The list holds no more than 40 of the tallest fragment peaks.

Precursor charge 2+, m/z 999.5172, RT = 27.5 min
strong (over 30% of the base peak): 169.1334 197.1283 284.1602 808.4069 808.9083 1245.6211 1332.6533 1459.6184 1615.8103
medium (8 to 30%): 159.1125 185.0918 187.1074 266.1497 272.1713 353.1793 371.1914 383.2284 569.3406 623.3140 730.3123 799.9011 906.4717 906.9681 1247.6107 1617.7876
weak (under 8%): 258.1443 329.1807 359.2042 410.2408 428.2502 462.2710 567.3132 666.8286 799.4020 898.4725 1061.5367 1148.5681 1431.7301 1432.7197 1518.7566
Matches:
* SVPVPSVSPSYNNTPLSPR - 99%
Molecular formula: C88H140N24O29
Calculated mass: 1997.0218 Da
Precursor error: -1.0 ppm
Explained intensity: 86%
Backbone bonds with an ion: 13 of 18
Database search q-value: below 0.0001
Protein: Polysaccharide deacetylase (Amuc_1500, B2UL49)
Location: 57-75
Species: Akkermansia muciniphila
Measured neutral mass: 1997.020 Da
Identified fragments:
m/z 159.1125: a2
m/z 169.1334: int(VP-CO)
m/z 185.0918: int(PS)
m/z 187.1074: b2
m/z 197.1283: int(VP)
m/z 266.1497: b3-H2O
m/z 272.1713: y2
m/z 284.1602: b3
m/z 359.2042: y3
m/z 371.1914: int(PSVS)
m/z 383.2284: b4
m/z 462.2710: b5-H2O
m/z 567.3132: b6
m/z 569.3406: y5
m/z 623.3140: y11^2
m/z 666.8286: y12^2
m/z 799.4020: y15-H2O^2
m/z 799.9011: y15-NH3^2
m/z 808.4069: y15^2
m/z 808.9083: y15^2 13C
m/z 898.4725: y8
m/z 906.4717: y17^2
m/z 906.9681: y17^2 13C
m/z 1061.5367: y9
m/z 1148.5681: y10
m/z 1245.6211: y11
m/z 1332.6533: y12
m/z 1431.7301: y13
m/z 1518.7566: y14
m/z 1615.8103: y15

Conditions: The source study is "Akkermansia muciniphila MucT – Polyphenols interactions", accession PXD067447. The origin of the sample is Akkermansia muciniphila ATCC BAA-835. Experimental condition: strain: MucT (ATCC BAA-835); material: cells; medium: basal medium; treatment: vehicle control; time: 21 h. Digestion protease: trypsin. MS instrument: Orbitrap Exploris 480 | fragmentation: HCD.